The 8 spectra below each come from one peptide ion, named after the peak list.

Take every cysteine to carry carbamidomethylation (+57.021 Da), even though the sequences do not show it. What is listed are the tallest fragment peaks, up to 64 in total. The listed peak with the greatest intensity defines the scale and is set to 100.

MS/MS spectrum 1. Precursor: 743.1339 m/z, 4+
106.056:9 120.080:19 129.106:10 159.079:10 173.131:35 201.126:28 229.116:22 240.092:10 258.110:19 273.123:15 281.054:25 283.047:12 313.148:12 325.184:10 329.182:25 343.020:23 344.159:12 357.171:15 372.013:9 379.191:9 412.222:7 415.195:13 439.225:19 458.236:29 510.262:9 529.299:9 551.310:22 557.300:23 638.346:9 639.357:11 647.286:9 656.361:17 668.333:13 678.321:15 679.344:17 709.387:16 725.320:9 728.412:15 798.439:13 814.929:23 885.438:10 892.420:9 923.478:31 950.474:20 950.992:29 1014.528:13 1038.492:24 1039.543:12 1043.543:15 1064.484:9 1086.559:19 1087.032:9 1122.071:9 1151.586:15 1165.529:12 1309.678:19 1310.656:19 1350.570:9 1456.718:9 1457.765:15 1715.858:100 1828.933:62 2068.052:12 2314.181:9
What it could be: {"SIQEVVAASGQALSTAFSALDKEDTGFVK": "almost certain, 99%"}
Mods: none
Bonds covered: 16 of 28
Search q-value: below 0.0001
Marked peaks: 120.08: imm F | 173.13: a2 | 201.13: b2 | 258.11: int QE | 329.18: b3 | 344.16: int ASGQ | 529.30: a5 | 551.31: y5 | 557.30: b5 | 638.35: b6-H2O | 656.36: b6 | 709.39: b7-H2O | 798.44: b8 | 923.48: y8 | 950.47: y18²⁺ | 1014.53: y19²⁺ | 1038.49: y9 | 1086.56: y21²⁺ | 1122.07: y22²⁺ | 1151.59: y10 | 1309.68: y12 | 1456.72: y13 | 1715.86: y16 | 1828.93: y17 | 2068.05: y20-NH3 | 2314.18: y23

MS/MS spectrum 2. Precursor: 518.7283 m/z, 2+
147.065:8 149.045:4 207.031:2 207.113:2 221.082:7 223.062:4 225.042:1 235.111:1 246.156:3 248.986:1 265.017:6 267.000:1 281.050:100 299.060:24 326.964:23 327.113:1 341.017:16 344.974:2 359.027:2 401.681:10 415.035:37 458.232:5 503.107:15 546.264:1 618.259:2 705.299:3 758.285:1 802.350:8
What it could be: {"FSPSCPDAR": "highly likely, 90%"}
Mods: only the fixed ones
Bonds covered: 5 of 8
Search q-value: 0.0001
Marked peaks: 207.11: a2 | 235.11: b2 | 246.16: y2 | 401.68: y7²⁺ | 458.23: y4 | 618.26: y5 | 705.30: y6 | 802.35: y7

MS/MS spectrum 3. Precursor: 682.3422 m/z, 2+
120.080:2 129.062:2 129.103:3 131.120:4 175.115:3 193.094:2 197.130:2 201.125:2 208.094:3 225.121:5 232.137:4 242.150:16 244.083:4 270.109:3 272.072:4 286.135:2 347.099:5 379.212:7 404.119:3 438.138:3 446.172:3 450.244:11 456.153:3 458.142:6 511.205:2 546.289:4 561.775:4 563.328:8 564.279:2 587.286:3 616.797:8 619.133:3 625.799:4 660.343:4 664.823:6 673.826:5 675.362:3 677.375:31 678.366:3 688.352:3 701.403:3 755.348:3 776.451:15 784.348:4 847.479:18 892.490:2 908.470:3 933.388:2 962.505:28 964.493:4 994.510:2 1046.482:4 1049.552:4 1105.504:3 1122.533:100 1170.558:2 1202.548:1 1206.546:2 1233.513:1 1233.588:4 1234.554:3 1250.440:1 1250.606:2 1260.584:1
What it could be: {"LQCDAVNLAFGR": "almost certain, 99%"}
Mods: only the fixed ones
Bonds covered: 10 of 11
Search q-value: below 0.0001
Marked peaks: 120.08: imm F | 225.12: b2-NH3 | 232.14: y2 | 242.15: b2 | 347.10: int CDA | 379.21: y3 | 446.17: int CDAV | 450.24: y4 | 561.78: y10²⁺ | 563.33: y5 | 616.80: y11-H2O²⁺ | 625.80: y11²⁺ | 660.34: y6-NH3 | 673.83: p-NH3²⁺ | 677.38: y6 | 776.45: y7 | 847.48: y8 | 962.51: y9 | 1105.50: y10-NH3 | 1122.53: y10 | 1233.59: y11-NH3 | 1250.61: y11

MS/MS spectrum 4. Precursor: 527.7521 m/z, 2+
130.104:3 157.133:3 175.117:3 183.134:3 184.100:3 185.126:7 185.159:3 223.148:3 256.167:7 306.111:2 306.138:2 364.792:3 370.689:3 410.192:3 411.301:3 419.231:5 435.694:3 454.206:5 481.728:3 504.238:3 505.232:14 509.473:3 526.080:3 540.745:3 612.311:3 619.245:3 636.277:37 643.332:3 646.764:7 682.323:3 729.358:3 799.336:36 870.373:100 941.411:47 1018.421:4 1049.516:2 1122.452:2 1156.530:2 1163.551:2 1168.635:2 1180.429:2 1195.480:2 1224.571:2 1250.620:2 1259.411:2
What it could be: {"IAAYMQSDR": "almost certain, 99%"}
Mods: none
Bonds covered: 6 of 8
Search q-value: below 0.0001
Marked peaks: 157.13: a2 | 175.12: y1 | 185.13: b2 | 256.17: b3 | 419.23: b4 | 435.69: y7²⁺ | 505.23: y4 | 619.25: y5-NH3 | 636.28: y5 | 799.34: y6 | 870.37: y7 | 941.41: y8

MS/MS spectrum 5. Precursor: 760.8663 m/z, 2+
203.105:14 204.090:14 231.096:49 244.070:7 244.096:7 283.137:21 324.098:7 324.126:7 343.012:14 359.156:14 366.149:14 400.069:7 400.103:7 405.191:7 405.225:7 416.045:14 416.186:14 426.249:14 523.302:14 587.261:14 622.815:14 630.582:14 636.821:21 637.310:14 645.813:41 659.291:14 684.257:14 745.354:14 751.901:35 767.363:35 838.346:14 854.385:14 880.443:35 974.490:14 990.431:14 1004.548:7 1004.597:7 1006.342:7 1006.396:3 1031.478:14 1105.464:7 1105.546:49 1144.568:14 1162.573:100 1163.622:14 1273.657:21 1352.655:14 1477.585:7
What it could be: {"TEQGPQIDETQFK": "highly likely, 90%"}
Mods: none
Bonds covered: 5 of 12
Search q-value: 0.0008
Marked peaks: 203.11: a2 | 231.10: b2 | 359.16: b3 | 636.82: y11-H2O²⁺ | 637.31: y11-NH3²⁺ | 645.81: y11²⁺ | 767.36: y6 | 880.44: y7 | 1105.55: y9 | 1144.57: y10-H2O | 1162.57: y10

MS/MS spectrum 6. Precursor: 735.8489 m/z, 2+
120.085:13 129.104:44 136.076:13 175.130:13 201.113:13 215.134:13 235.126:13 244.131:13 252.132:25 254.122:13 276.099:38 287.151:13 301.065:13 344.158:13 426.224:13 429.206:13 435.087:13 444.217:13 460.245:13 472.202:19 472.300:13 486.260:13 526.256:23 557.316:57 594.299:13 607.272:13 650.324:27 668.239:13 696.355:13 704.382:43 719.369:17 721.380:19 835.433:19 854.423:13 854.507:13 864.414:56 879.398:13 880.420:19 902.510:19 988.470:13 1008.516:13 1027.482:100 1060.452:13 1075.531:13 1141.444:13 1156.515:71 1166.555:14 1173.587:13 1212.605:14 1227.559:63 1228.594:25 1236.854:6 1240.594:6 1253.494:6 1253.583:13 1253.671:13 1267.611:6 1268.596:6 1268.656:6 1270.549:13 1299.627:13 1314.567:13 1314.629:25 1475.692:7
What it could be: {"GVSAEYCFPVWR": "almost certain, 99%"}
Mods: only the fixed ones
Bonds covered: 6 of 11
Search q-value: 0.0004
Marked peaks: 129.10: a2 | 136.08: imm Y | 244.13: b3 | 444.22: b5 | 557.32: y4 | 607.27: b6 | 704.38: y5 | 864.41: y6 | 1027.48: y7 | 1156.52: y8 | 1227.56: y9

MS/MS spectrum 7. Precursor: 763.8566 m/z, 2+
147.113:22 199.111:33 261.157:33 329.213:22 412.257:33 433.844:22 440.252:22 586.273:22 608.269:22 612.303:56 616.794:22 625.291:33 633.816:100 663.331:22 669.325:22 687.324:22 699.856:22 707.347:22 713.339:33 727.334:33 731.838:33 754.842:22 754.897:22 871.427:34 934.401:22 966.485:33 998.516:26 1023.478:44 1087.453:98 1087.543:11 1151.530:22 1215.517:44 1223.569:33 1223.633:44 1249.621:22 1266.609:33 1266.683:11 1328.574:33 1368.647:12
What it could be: {"TPLQSCLATM[+15.9949]M[+15.9949]NK": "almost certain, 99%"}
Mods: oxidation on M10 and oxidation on M11
Bonds covered: 8 of 12
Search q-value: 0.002
Marked peaks: 147.11: y1 | 199.11: b2 | 261.16: y2 | 412.26: a4 | 440.25: b4 | 608.27: y10²⁺ | 687.32: b6 | 713.34: y12²⁺ | 754.84: p-H2O²⁺ | 871.43: b8 | 1087.45: y9 | 1151.53: y10-CH4SO | 1215.52: y10

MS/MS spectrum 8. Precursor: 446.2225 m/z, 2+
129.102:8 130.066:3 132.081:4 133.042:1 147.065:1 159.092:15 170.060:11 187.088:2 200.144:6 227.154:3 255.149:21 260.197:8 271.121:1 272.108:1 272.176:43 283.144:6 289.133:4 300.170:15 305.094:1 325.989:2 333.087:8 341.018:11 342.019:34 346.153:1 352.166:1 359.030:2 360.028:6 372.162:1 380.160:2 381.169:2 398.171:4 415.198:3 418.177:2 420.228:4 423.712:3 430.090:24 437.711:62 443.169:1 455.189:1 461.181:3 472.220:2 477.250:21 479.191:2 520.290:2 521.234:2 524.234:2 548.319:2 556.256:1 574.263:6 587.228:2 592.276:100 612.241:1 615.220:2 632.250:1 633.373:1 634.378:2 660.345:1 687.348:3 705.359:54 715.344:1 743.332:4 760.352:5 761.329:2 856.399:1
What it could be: {"WLDGCKL": "almost certain, 99%"}
Mods: only the fixed ones
Bonds covered: 6 of 6
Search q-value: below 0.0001
Source protein: Lysozyme like 4 (LYZL4, A0A8D1GZ77)
Marked peaks: 133.04: imm C(cam) | 159.09: imm W | 260.20: y2 | 272.18: a2 | 289.13: int CK | 300.17: b2 | 333.09: int DGC | 346.15: int GCK | 372.16: b6-NH3²⁺ | 415.20: b3 | 420.23: y3 | 437.71: p-NH3²⁺ | 461.18: int DGCK | 472.22: b4 | 477.25: y4 | 574.26: y5-H2O | 592.28: y5 | 632.25: b5 | 687.35: y6-H2O | 705.36: y6 | 760.35: b6

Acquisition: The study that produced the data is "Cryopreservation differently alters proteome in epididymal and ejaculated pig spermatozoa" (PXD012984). The sample derives from Sus scrofa domesticus. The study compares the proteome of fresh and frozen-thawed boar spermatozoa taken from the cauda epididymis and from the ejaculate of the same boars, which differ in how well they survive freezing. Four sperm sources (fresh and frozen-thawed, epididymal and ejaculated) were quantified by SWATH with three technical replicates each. Recorded for this sample: material: spermatozoa. Enzyme: trypsin. Acquisition was done on TripleTOF 5600.